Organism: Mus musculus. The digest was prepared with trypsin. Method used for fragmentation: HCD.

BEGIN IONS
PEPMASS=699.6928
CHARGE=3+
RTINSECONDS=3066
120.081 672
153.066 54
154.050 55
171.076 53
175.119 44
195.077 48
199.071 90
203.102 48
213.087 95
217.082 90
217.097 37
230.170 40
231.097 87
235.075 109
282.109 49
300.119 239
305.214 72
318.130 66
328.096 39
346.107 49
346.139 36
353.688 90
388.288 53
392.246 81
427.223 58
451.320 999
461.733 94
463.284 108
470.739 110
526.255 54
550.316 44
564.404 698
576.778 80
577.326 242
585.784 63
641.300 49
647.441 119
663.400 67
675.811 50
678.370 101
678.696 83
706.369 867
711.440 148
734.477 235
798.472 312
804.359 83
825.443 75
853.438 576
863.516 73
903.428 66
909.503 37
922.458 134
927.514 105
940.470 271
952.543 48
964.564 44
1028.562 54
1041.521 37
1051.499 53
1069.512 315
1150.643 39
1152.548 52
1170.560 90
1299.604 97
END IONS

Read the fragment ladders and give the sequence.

For precursor m/z 699.6928 and charge 3+: neutral mass 2096.057 Da.

y series, C-terminal end first, starting from the mass of water plus a proton (19.018):
y1 451.320: +432.302 = K(+304.21)
y2 564.404: +113.084 = L/I
y3 711.440: +147.036 = M(+15.99)
y4 798.472: +87.032 = S
y5 927.514: +129.042 = E
y6 1028.562: +101.048 = T
How far from the last y ion to MH+? 1068.50 = residues not identified by this step

From a start of one proton (1.007), the b ions read from the N-terminal end:
b1 392.246: +391.239 = S with the terminal +304.21
b2 463.284: +71.038 = A
b3 577.326: +114.042 = N
b4 706.369: +129.043 = E
b5 853.438: +147.069 = F
b6 940.470: +87.032 = S
b7 1069.512: +129.042 = E
b8 1170.560: +101.048 = T
b9 1299.604: +129.044 = E

Peptide: [+304.2071]-SANEFSETESM[+15.9949]LK[+304.2071] | calculated mass: 2096.059 Da. These steps cannot tell L from I.

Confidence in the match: 99%
Matched peaks: imm. F (120.081), internal SE-H2O (199.071), internal ET-CO (203.102), internal ET-H2O (213.087), internal SE (217.082), internal ET (231.097), internal SM[+15.9949] (235.075), internal SET-H2O (300.119), intact tag (305.214), internal SET (318.130), b1 (392.246), y1 (451.320), b2 (463.284), y2 (564.404), b3 (577.326), y3-CH4SO (647.441), a4 (678.370), b4 (706.369), y3 (711.440), y4-CH4SO (734.477), y4 (798.472), a5 (825.443), b5 (853.438), y5-CH4SO (863.516), y5-H2O (909.503), b6-H2O (922.458), y5 (927.514), b6 (940.470), y6-CH4SO (964.564), y6 (1028.562), a7 (1041.521), b7-H2O (1051.499), b7 (1069.512), b8-H2O (1152.548), b8 (1170.560), b9 (1299.604)